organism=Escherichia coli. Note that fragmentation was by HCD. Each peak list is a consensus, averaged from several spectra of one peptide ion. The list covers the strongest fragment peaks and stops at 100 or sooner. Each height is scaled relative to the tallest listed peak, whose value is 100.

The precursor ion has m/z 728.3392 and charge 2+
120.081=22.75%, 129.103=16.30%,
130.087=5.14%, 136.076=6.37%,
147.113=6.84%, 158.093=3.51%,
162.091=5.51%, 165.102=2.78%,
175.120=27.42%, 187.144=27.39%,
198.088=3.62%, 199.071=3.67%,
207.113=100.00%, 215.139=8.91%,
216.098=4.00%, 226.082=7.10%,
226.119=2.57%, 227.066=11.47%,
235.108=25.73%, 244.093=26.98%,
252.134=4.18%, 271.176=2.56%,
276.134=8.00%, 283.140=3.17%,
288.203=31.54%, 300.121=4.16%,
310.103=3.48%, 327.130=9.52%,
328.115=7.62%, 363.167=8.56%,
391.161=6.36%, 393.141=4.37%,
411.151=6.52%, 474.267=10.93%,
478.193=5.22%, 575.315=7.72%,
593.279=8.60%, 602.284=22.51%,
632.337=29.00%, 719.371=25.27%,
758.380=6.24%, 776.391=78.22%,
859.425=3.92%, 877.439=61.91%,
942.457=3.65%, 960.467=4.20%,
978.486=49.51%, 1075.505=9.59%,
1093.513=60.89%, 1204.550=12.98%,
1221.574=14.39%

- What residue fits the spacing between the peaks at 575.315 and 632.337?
  The spacing comes out at 57.022. That corresponds to glycine (G), residue mass 57.021.

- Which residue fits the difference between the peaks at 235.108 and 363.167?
  The spacing of 128.059 matches glutamine (Q), whose residue mass is 128.059.

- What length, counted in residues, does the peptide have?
  It contains 14 residues.

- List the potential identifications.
  SFQDTTGSGTGD(me)LR
Posterior probability: 0.99

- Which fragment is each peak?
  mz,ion
120.081,immonium F
158.093,y1-NH3
175.120,y1
198.088,int(GTG-H2O)
207.113,a2
216.098,int(GTG)
235.108,b2
244.093,int(QD)
271.176,y2-NH3
276.134,int(FQ)
288.203,y2
363.167,b3
391.161,int(FQD)
474.267,y4
478.193,b4
575.315,y5
602.284,y12-H2O++
632.337,y6
719.371,y7
758.380,y8-H2O
776.391,y8
859.425,y9-H2O
877.439,y9
960.467,y10-H2O
978.486,y10
1075.505,y11-H2O
1093.513,y11
1204.550,y12-NH3
1221.574,y12

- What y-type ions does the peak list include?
  y1, y2, y4, y5, y6, y7, y8, y9, y10, y11 and y12.

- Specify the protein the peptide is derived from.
  Trehalose-6-phosphate hydrolase (treC, P28904), residues 20 to 33.

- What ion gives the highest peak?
  The peak at m/z 207.113 is the ion a2, which here means the first 2 residues (SF), charge 1+, minus CO.